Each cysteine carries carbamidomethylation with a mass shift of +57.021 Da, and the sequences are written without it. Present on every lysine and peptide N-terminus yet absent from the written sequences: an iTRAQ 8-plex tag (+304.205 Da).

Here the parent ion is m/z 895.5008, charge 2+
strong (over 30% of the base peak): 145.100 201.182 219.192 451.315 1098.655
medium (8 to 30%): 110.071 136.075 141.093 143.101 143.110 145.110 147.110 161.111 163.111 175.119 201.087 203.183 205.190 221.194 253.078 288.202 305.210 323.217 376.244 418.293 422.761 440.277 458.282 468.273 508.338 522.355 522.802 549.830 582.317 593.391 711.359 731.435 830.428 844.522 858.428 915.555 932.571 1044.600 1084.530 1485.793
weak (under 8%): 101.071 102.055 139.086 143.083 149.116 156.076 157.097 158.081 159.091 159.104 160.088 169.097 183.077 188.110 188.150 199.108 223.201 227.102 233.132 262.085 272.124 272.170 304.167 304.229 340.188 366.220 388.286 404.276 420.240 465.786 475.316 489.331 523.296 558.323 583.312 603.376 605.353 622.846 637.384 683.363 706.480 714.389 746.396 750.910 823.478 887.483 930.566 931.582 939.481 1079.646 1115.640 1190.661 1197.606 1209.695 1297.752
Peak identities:
y1 +K 451.32
y2 +A 522.36
y3 +A 593.39
y4 +I 706.48
y6 +PE 932.57
y7 +F 1079.65
b1 +Y 468.27
b2 +N 582.32
b3 +E 711.36
b4 +F 858.43
b6 +PE 1084.53
b7 +I 1197.61
y8-18 1190.66
a1 440.28
a3 683.36
a4 830.43
internal PEI 340.19
E immonium 102.06
Y immonium 136.08
cleaved tag 305.21
Plausible peptides:
#1 YNEFPEIAAK (confidence 0.99)
Modified residues: only the fixed ones | Bond coverage: 8 of 9 | Neutral mass: 1788.987 Da | Stretches of unproven order: P5-E6
Likely also present: ALNQLAEAEAAAQPAPEKPR [z=3] - y1 175.12, y2 272.17, b2 489.33, b3 603.38, b4 731.44, b5 844.52, b6 915.56, y5 930.57, b7 1044.60, y7 1098.66, b8 1115.64, y9 1297.75

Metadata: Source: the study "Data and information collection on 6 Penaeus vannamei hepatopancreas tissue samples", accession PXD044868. The sample was sourced from Penaeus vannamei. Enzyme used for proteolysis: trypsin. Instrument = Q Exactive HF.